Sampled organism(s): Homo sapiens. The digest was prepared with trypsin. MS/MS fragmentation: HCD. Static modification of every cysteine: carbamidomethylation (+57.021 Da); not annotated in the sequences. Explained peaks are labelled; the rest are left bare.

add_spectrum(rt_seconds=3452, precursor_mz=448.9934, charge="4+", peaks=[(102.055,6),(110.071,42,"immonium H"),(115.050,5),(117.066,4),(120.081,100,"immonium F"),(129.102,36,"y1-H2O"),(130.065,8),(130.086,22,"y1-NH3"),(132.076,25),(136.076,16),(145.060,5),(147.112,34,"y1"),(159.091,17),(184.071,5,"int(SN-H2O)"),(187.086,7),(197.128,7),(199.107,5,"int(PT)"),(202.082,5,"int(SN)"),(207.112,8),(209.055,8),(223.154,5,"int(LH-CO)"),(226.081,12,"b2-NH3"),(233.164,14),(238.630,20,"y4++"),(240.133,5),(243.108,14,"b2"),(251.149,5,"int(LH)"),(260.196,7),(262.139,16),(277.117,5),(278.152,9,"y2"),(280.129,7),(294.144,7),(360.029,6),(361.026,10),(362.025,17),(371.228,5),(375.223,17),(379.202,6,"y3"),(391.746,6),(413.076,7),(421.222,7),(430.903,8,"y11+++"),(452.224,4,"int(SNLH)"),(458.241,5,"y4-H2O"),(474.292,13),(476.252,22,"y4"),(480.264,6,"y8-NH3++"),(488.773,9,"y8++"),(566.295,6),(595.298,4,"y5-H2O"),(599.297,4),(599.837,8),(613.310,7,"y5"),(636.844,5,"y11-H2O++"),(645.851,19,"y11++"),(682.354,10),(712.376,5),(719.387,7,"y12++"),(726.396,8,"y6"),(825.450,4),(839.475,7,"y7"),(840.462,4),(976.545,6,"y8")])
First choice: NQIFSNLHIIHPTMK
Confidence: 99%
Theoretical neutral mass: 1791.9454 Da
Error: -0.5 ppm
Source protein: Dynein axonemal heavy chain 12 (DNAH12, Q6ZR08)
Position in protein: 198-212
Residues the ladder does not order: N1-Q2, S5-L7